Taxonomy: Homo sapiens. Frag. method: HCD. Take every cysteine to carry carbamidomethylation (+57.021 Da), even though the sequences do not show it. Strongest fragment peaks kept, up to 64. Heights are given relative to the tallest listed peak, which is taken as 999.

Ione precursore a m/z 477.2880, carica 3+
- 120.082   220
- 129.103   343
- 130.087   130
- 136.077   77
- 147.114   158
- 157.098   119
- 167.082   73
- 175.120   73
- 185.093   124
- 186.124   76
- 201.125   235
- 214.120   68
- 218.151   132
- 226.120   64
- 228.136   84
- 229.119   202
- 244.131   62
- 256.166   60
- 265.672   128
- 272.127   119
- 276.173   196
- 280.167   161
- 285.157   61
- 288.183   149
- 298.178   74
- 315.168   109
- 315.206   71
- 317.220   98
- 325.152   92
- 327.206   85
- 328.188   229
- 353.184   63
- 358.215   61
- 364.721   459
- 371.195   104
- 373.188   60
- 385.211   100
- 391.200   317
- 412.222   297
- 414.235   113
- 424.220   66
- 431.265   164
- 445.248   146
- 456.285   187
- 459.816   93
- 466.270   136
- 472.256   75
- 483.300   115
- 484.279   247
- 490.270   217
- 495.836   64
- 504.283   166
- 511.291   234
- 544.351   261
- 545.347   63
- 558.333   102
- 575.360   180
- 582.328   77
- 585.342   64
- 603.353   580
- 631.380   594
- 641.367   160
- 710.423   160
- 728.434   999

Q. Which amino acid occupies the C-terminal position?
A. K, lysine.

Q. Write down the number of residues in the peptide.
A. The peptide has 13 residues.

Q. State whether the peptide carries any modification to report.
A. No, none.

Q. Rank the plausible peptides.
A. FKDIVVPSLNVAK
Confidence: very high, 99%

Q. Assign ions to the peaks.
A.
* 120.08 = imm(F)
* 129.10 = y1-H2O
* 130.09 = y1-NH3
* 147.11 = y1
* 157.10 = internal PS-CO
* 167.08 = internal PS-H2O
* 185.09 = internal PS
* 186.12 = internal NV-CO
* 201.13 = y2-NH3
* 214.12 = internal NV
* 218.15 = y2
* 228.14 = internal LN
* 229.12 = internal DI
* 244.13 = b4-NH3^2
* 276.17 = b2
* 280.17 = internal PSL-H2O
* 285.16 = internal NVA
* 298.18 = internal PSL
* 315.17 = internal SLN
* 317.22 = y3
* 327.21 = internal LNV
* 328.19 = internal DIV
* 364.72 = y7^2
* 373.19 = b3-H2O
* 391.20 = b3
* 412.22 = internal PSLN
* 414.24 = y4-NH3
* 431.27 = y4
* 456.29 = internal KDIV
* 504.28 = b4
* 511.29 = internal PSLNV
* 544.35 = y5
* 575.36 = a5
* 582.33 = internal PSLNVA
* 585.34 = b5-H2O
* 603.35 = b5
* 631.38 = y6
* 710.42 = y7-H2O
* 728.43 = y7

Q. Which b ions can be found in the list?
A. b2, b3, b4 and b5.

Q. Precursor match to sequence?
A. Expected m/z 477.2853; deviation +5.7 ppm.